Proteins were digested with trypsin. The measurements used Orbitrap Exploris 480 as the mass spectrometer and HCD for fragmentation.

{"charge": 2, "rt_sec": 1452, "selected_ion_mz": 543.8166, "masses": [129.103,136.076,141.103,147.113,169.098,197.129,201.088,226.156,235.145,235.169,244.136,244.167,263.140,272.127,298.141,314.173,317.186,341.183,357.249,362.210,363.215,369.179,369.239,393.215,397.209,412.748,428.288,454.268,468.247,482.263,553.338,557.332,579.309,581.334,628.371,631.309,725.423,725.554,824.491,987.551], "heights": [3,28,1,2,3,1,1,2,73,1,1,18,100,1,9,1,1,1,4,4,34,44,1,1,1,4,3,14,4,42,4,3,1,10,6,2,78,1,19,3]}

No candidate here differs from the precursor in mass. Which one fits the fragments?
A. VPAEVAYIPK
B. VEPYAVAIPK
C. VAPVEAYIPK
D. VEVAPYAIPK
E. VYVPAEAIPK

Answer: E

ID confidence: 0.99
Ion assignments:
263.140,b2
725.423,y7
235.145,a2
369.179,internal PAEA
482.263,internal PAEAI
363.215,y7^2+
136.076,Imm-Y
824.491,y8
244.167,y2
298.141,internal PAE
628.371,y6
412.748,y8^2+
362.210,b3
357.249,y3
428.288,y4
987.551,y9
129.103,y1-18
169.098,internal PA
557.332,y5
226.156,y2-18
147.113,y1
397.209,internal VPAE
197.129,internal VP
201.088,internal AE
314.173,internal EAI
272.127,internal AEA
141.103,internal PA-28